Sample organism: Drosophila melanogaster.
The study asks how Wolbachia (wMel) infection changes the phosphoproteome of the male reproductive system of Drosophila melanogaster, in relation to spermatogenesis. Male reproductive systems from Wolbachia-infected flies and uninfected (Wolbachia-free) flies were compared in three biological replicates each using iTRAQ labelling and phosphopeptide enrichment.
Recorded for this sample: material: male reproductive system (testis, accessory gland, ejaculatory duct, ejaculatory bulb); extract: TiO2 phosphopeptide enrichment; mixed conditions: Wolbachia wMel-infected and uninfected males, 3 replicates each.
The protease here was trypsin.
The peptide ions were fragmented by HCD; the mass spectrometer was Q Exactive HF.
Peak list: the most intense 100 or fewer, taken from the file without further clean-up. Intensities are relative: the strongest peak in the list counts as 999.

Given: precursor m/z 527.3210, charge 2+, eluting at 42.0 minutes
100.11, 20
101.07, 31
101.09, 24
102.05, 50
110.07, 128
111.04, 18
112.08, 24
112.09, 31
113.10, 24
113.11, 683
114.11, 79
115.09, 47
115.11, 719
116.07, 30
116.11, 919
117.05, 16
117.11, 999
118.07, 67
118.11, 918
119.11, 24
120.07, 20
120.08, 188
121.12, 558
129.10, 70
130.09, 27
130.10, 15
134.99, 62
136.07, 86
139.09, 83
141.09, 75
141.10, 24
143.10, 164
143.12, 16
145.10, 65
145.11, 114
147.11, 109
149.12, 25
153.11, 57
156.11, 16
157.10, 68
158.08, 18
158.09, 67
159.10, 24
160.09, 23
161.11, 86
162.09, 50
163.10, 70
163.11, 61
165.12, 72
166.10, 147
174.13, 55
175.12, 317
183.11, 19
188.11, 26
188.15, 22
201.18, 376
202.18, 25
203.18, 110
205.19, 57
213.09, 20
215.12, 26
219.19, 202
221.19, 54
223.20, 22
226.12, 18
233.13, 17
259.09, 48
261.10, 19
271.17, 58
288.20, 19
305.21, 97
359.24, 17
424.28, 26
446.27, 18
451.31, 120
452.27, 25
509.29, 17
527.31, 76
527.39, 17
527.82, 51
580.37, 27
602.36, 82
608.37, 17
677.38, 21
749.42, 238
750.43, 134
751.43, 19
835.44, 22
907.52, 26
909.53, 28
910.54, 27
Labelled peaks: 112.09 = imm R-NH3, 113.11 = reporter, 114.11 = reporter, 115.11 = reporter, 116.11 = reporter, 117.11 = reporter, 118.11 = reporter, 119.11 = reporter, 121.12 = reporter, 158.09 = y1-NH3+, 175.12 = y1+, 271.17 = y2-NH3+, 288.20 = y2+, 359.24 = y3+, 424.28 = a1+, 446.27 = y4+, 509.29 = b2+, 527.31 = prec++, 527.82 = prec++ M+1, 580.37 = a3+, 602.36 = y6+, 608.37 = b3+
Proposed sequence: (+304.21)-FGVSALR
Reliability: firm, 99%
Formula: C41[13C]7H80N13[15N]O12 | Monoisotopic mass: 1052.6285 Da | Precursor error: -1.0 ppm | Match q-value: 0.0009 | Measured neutral mass: 1052.627 Da | Order not fixed by the main ion series: none